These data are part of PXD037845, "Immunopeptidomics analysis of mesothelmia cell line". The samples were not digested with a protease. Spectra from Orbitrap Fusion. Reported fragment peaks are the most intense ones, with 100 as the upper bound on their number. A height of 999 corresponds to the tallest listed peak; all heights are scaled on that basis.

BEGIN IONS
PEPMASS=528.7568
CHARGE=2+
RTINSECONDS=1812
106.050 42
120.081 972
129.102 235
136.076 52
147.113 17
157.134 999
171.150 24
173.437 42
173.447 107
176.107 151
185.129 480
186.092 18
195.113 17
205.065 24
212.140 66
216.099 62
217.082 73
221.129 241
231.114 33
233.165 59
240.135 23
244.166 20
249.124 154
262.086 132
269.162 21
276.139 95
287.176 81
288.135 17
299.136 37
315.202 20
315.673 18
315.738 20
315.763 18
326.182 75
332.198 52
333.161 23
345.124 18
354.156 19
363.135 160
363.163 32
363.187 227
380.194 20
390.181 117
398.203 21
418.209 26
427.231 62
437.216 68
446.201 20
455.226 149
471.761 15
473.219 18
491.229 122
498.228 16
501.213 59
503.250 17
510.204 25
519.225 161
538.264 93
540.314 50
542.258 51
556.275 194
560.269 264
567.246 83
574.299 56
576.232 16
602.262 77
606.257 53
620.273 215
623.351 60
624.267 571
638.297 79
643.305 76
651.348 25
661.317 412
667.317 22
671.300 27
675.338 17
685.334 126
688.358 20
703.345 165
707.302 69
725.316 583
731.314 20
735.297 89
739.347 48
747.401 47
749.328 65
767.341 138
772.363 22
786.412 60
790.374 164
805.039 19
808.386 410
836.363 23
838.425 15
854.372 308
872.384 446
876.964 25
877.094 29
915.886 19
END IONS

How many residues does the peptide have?
10 amino acid residues.

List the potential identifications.
ALFTGGM(+15.99)KES
Match confidence: 99%
Also possible: nothing close

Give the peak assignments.
106.05 -> y1, 120.08 -> Imm-F, 157.13 -> a2, 185.13 -> b2, 205.07 -> internal GM(+15.99), 216.10 -> internal TGG, 217.08 -> y2-H2O, 221.13 -> internal FT-CO, 231.11 -> internal FT-H2O, 249.12 -> internal FT, 262.09 -> internal GGM(+15.99), 276.14 -> internal M(+15.99)K, 332.20 -> b3, 333.16 -> internal GM(+15.99)K, 354.16 -> y7-H2O 2+, 363.14 -> internal TGGM(+15.99), 363.16 -> y7 2+, 363.19 -> y3, 390.18 -> internal GGM(+15.99)K, 503.25 -> y5-CH4SO, 560.27 -> y6-CH4SO, 567.25 -> y5, 606.26 -> y6-H2O, 624.27 -> y6, 661.32 -> y7-CH4SO, 707.30 -> y7-H2O, 725.32 -> y7, 808.39 -> y8-CH4SO, 854.37 -> y8-H2O, 872.38 -> y8

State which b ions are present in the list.
b2 and b3.

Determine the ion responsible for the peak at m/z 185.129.
m/z 185.129 is b2: the first 2 residues (AL), charge 1+.

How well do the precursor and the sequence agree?
The m/z should be 528.7551 in theory, so the error is +3.1 ppm.

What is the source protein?
Actin-binding protein IPP (IPP, Q9Y573), residues 64 to 73.